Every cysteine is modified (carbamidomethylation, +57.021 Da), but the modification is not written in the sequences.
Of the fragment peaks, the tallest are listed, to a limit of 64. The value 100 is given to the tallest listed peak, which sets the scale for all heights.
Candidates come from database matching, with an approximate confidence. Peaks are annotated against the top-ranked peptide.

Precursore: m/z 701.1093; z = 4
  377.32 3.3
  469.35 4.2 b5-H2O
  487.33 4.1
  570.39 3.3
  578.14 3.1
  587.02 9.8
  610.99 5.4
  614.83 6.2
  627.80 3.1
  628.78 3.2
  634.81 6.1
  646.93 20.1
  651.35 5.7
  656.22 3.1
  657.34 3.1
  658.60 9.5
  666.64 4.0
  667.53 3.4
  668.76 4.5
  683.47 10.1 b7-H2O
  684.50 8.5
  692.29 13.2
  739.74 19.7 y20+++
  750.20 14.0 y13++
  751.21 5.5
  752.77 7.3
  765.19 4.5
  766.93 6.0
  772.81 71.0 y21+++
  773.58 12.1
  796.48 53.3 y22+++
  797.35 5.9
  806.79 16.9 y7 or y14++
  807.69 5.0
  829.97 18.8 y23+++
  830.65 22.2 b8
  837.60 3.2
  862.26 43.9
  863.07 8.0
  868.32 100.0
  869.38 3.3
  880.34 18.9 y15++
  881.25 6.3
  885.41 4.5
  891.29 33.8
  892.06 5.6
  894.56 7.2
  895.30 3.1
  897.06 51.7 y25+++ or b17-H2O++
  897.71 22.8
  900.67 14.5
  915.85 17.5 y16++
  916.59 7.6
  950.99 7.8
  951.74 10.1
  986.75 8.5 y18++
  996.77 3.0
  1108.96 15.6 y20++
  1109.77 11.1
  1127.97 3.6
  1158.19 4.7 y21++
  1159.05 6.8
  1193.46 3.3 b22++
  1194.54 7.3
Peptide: ISNTAVDEAAAFIDQTYGKEFLGGKR
Chance of being right: 99%
Monoisotopic mass: 2800.4032 Da | Bonds covered: 9 of 25 | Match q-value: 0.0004 | Precursor neutral mass: 2800.408 Da

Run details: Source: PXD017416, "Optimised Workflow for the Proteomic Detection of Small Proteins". Origin (species): Bacillus subtilis subsp. subtilis str. 168. Experimental condition: strain: 168 trp+; material: cells (intracellular proteins); extract: Arg-C digest; method: LTQ Orbitrap Elite, CID. Fragmented by CID. Expect fragment mass errors of up to 0.5 m/z.